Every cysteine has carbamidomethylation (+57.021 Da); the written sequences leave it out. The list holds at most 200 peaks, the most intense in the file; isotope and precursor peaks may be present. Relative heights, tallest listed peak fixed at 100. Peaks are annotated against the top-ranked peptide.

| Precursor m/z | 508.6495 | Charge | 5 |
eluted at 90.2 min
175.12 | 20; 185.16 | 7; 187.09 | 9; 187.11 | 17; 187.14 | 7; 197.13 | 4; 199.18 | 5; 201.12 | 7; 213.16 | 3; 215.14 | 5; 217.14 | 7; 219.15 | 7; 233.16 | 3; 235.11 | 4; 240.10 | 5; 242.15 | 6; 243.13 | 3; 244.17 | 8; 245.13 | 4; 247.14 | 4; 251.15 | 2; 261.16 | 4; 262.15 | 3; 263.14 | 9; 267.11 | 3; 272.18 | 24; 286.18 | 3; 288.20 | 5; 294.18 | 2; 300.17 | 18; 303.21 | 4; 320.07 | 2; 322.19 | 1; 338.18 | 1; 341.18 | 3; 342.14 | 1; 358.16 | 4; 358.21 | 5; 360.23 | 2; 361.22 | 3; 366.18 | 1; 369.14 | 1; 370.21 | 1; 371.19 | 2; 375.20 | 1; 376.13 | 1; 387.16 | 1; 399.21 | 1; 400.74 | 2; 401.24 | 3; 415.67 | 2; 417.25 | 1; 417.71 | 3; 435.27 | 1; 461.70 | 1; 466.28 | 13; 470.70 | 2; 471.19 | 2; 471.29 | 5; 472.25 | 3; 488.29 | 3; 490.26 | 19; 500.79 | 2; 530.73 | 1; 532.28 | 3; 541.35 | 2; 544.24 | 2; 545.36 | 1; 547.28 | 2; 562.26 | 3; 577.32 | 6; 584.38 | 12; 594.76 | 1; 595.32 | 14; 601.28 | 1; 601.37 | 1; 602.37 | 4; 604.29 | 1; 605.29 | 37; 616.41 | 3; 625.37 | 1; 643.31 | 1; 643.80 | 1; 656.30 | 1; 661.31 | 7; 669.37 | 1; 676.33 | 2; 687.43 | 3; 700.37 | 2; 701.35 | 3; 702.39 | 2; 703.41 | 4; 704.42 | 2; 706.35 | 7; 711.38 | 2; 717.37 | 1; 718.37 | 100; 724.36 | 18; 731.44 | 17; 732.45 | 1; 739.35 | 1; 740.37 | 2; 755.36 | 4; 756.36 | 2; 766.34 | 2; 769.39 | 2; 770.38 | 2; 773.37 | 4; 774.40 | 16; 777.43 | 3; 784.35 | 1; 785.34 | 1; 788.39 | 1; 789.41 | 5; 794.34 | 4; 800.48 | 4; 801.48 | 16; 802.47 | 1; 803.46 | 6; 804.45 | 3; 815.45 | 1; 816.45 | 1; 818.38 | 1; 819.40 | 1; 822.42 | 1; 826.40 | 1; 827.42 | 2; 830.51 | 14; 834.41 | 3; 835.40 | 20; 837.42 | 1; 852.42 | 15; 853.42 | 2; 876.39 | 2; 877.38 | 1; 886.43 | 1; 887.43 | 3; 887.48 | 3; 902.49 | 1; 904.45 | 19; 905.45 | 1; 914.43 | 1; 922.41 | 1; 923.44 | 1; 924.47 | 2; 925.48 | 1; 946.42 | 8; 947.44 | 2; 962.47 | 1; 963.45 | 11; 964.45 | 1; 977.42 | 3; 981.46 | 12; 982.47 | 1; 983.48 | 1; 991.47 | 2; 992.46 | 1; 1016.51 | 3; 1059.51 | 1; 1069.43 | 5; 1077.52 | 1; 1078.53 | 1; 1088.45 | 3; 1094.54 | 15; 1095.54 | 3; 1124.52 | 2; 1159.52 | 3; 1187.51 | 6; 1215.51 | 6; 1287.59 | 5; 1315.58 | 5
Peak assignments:
  175.12 y1 +R
  303.21 y2 +K
  466.28 y3 +Y
  595.32 y4 +E
  724.36 y5 +E
  852.42 y6 +Q
  981.46 y7 +E
  1094.54 y8 +L
  242.15 b2 +LQ
  370.21 b3 +Q
  706.35 y5-H2O
  834.41 y6-H2O
  835.40 y6-NH3
  417.71 y6-H2O^2+
  963.45 y7-H2O
  1077.52 y8-NH3
  360.23 internal FVL
  371.19 internal LEQ
  853.42 y6 13C
  964.45 y7-H2O 13C
  982.47 y7 13C
  983.48 y7 13C2
  1095.54 y8 13C
Match: LQQFFNHHM(ox)FVLEQEEYKR
Confidence: very strong, 99%
Calculated mass: 2538.2114 Da
Precursor mass error: -0.1 ppm
Matched intensity: 20%
Residues the ladder does not order: L1-Q2, F4-V11

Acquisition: Taxon: Schistosoma mansoni. Conditions of this sample: material: male head; time: adult, 45 days after mouse infection; sex: male. Enzyme: trypsin.